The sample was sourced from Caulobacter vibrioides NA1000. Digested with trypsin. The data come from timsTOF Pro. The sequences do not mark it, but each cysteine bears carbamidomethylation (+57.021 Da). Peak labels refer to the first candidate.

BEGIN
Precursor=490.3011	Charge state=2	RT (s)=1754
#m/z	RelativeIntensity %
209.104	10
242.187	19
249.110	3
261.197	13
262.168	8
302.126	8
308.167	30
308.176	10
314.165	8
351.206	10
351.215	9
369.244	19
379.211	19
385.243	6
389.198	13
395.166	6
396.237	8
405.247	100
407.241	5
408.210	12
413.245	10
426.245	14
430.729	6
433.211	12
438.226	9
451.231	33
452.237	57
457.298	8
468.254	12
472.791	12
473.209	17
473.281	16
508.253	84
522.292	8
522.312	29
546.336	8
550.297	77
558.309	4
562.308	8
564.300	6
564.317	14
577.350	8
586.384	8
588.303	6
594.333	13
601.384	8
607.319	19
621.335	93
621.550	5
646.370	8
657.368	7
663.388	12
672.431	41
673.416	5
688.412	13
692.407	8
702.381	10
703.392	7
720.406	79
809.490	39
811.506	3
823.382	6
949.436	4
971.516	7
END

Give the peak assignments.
{"y7^2": 405.247, "b6": 621.335, "b5": 508.253, "b7": 720.406, "y6": 672.431, "y7": 809.490, "internal LHAE": 451.231, "b4": 379.211, "y2-H2O": 242.187, "internal HA": 209.104, "b7-H2O": 702.381, "b3": 308.176, "a4": 351.215, "a7": 692.407, "y5": 601.384, "y7-H2O^2": 396.237}

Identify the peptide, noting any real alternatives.
GLHAELVLK
Confidence: secure
Other possibilities: none

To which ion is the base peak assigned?
mz=405.247; ion=y7^2; description=the last 7 residues (HAELVLK), charge 2+

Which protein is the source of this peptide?
Chitooligosaccharide deacetylase (CCNA_01180, A0A0H3C7H9), residues 469 to 477.

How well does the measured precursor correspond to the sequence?
The theoretical value, m/z 490.3004, yields a relative error of +1.5 ppm.